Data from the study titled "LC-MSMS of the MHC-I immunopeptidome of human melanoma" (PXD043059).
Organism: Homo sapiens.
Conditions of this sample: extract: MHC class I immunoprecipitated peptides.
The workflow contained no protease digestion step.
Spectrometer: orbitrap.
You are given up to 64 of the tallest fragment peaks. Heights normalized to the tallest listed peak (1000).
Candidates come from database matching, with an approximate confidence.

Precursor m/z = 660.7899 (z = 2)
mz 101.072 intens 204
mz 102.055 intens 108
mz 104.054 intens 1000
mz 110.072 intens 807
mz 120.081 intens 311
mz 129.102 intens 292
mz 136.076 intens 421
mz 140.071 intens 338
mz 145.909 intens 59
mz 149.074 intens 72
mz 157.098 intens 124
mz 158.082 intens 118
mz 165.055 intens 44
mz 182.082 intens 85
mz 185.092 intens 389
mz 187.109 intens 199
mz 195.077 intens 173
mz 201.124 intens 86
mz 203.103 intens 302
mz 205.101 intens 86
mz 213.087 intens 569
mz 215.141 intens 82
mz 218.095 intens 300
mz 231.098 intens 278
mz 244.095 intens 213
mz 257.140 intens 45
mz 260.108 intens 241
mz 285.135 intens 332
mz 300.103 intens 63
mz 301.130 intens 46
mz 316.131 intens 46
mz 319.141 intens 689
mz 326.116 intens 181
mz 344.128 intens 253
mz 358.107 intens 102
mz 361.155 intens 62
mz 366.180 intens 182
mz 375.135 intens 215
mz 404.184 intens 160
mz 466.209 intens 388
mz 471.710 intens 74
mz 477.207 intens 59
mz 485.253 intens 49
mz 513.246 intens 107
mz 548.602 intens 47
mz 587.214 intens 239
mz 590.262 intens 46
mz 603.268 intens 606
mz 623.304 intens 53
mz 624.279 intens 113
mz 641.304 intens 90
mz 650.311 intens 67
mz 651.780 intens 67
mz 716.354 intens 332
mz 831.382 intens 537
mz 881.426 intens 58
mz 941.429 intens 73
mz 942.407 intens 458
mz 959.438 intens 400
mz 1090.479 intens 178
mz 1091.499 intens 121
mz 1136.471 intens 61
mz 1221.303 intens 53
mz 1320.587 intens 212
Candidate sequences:
1) ETMQDIHFHY, 99%
Mods: none | Chemical formula: C59H81N15O18S | Theoretical neutral mass: 1319.5605 Da | Mass error: +3.6 ppm | Cleavages seen: 8 of 9 | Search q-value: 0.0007 | Protein match: Antiviral innate immune response effector IFIT1 (IFIT1, P09914) | Residues: 375-384 | Species: Homo sapiens | Neutral mass: 1319.565 Da | Order not fixed by the main ion series: E1-T2
Marked peaks:
104.05 → Imm-M
110.07 → Imm-H
319.14 → y2
603.27 → y4
213.09 → b2-H2O
831.38 → y6
942.41 → y7-NH3
136.08 → Imm-Y
959.44 → y7
466.21 → y3
285.14 → internal HF
716.35 → y5
120.08 → Imm-F
203.10 → a2
231.10 → b2
344.13 → b3-H2O
260.11 → internal MQ
587.21 → b5-H2O
375.14 → internal MQD
244.10 → internal QD
101.07 → Imm-Q
366.18 → internal DIH
1090.48 → y8
102.06 → a1
513.25 → internal DIHF
182.08 → y1
471.71 → y7-NH3 2+
941.43 → y7-H2O
651.78 → prec-H2O 2+
361.16 → internal TMQ
301.13 → y2-H2O
257.14 → internal HF-CO